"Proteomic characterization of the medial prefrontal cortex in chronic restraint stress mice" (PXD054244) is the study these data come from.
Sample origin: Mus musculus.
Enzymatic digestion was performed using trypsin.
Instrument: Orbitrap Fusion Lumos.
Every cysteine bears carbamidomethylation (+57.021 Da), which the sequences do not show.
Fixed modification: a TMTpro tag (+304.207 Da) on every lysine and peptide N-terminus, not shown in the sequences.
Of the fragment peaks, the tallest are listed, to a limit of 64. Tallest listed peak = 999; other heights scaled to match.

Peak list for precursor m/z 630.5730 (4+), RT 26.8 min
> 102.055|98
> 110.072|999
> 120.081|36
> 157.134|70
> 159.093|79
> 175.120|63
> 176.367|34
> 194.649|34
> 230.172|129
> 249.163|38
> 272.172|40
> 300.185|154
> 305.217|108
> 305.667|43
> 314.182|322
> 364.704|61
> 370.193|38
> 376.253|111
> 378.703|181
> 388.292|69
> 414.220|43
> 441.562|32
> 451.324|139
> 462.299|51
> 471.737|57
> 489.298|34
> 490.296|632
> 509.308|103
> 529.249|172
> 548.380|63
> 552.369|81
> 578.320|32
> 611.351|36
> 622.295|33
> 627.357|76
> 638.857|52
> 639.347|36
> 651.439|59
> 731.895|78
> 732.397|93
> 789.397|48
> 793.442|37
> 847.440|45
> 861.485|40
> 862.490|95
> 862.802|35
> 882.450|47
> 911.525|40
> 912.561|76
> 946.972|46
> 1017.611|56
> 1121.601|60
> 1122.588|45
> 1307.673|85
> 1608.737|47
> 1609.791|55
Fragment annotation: y1 (451.324), y2 (548.380), y6 (1017.611), y6++ (509.308), y8++ (638.857), y9++ (731.895), y10++ (789.397), y12++ (882.450), y13++ (946.972), b1 (376.253), b2 (490.296), b3 (627.357), b3++ (314.182), b4++ (378.703), b5++ (414.220), b6++ (471.737), b7++ (529.249), b8++ (622.295), b3-NH3++ (305.667), b4-NH3++ (370.193), a2 (462.299), E immonium (102.055), H immonium (110.072), W immonium (159.093), whole tag (305.217), y9++ 13C (732.397)
Candidates:
* ANHEADDWCVPSREPK (confidence 0.99)
Modifications: only the fixed ones
Calculated mass: 2518.2520 Da
Precursor mass error: +4.3 ppm
Source protein: [Pyruvate dehydrogenase (acetyl-transferring)] kinase isozyme 1, mitochondrial (Pdk1, Q8BFP9)
Organism: Mus musculus
Order taken from the database: C9-V10, P11-E14